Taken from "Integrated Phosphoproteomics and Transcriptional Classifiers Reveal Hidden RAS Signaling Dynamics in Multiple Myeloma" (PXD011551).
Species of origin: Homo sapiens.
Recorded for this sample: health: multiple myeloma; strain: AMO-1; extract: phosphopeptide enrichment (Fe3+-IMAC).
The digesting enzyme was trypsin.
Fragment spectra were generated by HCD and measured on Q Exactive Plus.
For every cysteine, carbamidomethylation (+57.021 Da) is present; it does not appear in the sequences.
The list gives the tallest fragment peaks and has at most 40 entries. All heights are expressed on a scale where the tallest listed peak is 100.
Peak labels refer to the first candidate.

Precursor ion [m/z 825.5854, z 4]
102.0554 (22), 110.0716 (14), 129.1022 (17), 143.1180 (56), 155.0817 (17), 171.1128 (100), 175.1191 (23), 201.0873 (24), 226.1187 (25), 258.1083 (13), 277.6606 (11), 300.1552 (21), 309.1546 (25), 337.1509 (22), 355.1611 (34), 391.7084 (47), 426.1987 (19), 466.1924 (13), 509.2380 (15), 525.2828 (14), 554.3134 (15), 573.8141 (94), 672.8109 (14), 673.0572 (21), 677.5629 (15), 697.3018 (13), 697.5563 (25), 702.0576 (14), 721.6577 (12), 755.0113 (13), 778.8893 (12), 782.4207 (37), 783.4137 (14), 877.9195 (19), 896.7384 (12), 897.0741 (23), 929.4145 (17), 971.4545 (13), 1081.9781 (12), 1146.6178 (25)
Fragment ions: 175.1191 = y1+; 554.3134 = y4+; 277.6606 = y4++; 391.7084 = y6++; 525.2828 = y9++; 1146.6178 = y10+; 573.8141 = y10++; 778.8893 = y14++; 171.1128 = b2+; 300.1552 = b3+; 877.9195 = y16-H3PO4++; 143.1180 = a2+; 155.0817 = internal PG; 201.0873 = internal AE; 226.1187 = internal PGA; 258.1083 = internal GAE; 355.1611 = internal AEPG; 426.1987 = internal PGAEA; 102.0554 = imm(E); 110.0716 = imm(H)
Best candidate: VAEPGAEATS(+79.97)S(+79.97)TGEES(+79.97)GSEHPPAVPMHNKR
Estimated probability: 0.25
Not ruled out: VAEPGAEAT(+79.97)SS(+79.97)TGEES(+79.97)GSEHPPAVPMHNKR (prob. 0.10); VAEPGAEAT(+79.97)S(+79.97)STGEES(+79.97)GSEHPPAVPMHNKR (prob. 0.10); VAEPGAEATS(+79.97)ST(+79.97)GEES(+79.97)GSEHPPAVPMHNKR (prob. 0.10)
Neutral mass: 3298.312 Da